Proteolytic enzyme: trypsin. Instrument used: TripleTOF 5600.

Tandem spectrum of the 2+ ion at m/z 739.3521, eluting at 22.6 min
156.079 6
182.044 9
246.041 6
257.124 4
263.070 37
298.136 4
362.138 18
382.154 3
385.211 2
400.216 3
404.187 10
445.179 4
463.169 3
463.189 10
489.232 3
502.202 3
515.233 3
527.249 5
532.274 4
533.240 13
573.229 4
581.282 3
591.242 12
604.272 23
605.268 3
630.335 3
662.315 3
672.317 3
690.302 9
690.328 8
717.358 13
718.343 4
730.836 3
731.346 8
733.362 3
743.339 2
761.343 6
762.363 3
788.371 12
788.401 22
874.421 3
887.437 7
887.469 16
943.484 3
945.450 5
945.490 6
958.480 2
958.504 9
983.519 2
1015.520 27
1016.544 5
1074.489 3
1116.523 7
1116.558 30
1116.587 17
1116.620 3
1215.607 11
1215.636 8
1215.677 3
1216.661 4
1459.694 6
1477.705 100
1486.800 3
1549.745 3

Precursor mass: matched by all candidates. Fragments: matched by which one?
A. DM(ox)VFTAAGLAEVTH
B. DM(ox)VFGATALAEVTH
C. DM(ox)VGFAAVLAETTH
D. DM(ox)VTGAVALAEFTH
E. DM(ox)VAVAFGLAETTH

D, DM(ox)VTGAVALAEFTH.

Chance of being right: 99%
Assigned peaks: 156.079 is y1; 257.124 is y2; 263.070 is b2; 298.136 is b3-CH4SO; 362.138 is b3; 385.211 is int ALAE; 404.187 is y3; 445.179 is b4-H2O; 463.189 is b4; 502.202 is b5-H2O; 515.233 is y4-H2O; 527.249 is b6-CH4SO; 533.240 is y4; 573.229 is b6-H2O; 591.242 is b6; 604.272 is y5; 605.268 is y5 13C; 662.315 is a7; 672.317 is b7-H2O; 690.302 is b7; 717.358 is y6; 730.836 is p-NH3(2+); 733.362 is a8; 743.339 is b8-H2O; 761.343 is b8; 788.401 is y7; 874.421 is b9; 887.469 is y8; 945.490 is b10; 958.504 is y9; 1015.520 is y10; 1074.489 is b11; 1116.558 is y11; 1215.636 is y12; 1477.705 is p